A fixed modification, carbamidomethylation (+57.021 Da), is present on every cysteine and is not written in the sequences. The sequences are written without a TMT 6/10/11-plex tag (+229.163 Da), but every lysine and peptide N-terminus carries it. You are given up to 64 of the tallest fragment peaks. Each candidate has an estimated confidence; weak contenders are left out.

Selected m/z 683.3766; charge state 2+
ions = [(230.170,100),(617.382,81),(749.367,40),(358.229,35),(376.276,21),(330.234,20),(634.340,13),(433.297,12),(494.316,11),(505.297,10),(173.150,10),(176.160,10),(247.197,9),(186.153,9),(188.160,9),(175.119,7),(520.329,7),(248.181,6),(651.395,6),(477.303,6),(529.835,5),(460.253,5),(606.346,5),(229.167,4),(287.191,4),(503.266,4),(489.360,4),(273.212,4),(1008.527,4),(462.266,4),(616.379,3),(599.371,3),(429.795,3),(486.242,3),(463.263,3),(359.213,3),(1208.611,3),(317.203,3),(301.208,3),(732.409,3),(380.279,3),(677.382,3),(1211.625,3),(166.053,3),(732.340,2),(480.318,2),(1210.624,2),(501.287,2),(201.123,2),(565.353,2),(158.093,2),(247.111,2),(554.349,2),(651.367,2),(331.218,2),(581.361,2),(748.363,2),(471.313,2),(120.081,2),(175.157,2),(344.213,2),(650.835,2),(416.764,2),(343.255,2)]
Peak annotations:
120.081 → F immonium
230.170 → tag ion
330.234 → a1
358.229 → b1
376.276 → y1
433.297 → y2
477.303 → a2
505.297 → b2
520.329 → y3
599.371 → y4-H2O
606.346 → a3
617.382 → y4
634.340 → b3
732.340 → b4-NH3
732.409 → y5
749.367 → b4
1008.527 → y7
Plausible peptides:
1. QFEDPSGK (0.99)
Modified residues: only the fixed ones
Molecular formula: C55[13C]8H98N12[15N]2O19
Calculated mass: 1364.7342 Da
Error: +3.3 ppm
Intensity explained: 67%
Measured neutral mass: 1364.739 Da
Residues whose order the peaks leave open: none

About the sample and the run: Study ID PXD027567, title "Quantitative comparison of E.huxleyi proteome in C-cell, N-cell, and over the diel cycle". Taxon: Emiliania huxleyi. Peptides were generated by digestion with trypsin. Instrument: Q Exactive HF, HCD.